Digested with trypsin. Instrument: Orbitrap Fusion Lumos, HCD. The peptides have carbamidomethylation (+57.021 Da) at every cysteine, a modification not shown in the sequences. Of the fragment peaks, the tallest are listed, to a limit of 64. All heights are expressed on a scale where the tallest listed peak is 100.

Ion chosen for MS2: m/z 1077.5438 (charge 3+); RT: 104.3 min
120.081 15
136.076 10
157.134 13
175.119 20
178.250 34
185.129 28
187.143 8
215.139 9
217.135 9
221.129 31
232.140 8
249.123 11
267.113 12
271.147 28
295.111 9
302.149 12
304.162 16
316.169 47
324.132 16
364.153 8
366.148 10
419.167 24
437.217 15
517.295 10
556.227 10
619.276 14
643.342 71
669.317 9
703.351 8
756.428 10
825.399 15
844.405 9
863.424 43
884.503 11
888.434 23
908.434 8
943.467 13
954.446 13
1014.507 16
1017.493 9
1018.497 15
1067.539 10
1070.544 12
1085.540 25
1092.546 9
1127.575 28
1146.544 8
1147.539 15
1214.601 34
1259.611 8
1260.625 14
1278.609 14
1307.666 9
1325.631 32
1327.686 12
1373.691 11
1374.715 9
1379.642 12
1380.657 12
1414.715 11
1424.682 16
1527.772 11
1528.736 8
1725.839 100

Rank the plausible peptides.
EHGIPFYVAAPASTFDLSLSGGEQIPIEER (confident)

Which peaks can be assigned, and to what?
y5 at 643.342; y11 at 1214.601; y10 at 1127.575; b10 at 1085.540; y1 at 175.119; y2 at 304.162; b3 at 324.132; b9 at 1014.507; b4 at 437.217; Imm-F at 120.081; internal PASTFD at 619.276; b8 at 943.467; y9 at 1070.544; b2 at 267.113; y12 at 1327.686; y13 at 1414.715; Imm-Y at 136.076; b10-H2O at 1067.539; y6 at 756.428; b7 at 844.405; b29^2+ at 1528.736; internal TFD at 364.153

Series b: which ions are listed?
b2, b3, b4, b7, b8, b9, b10 and b29.

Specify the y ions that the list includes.
y1, y2, y5, y6, y9, y10, y11, y12 and y13.

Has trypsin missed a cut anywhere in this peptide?
No missed cleavages.

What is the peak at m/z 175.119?
The ion y1 accounts for m/z 175.119: the last residue (R), charge 1+.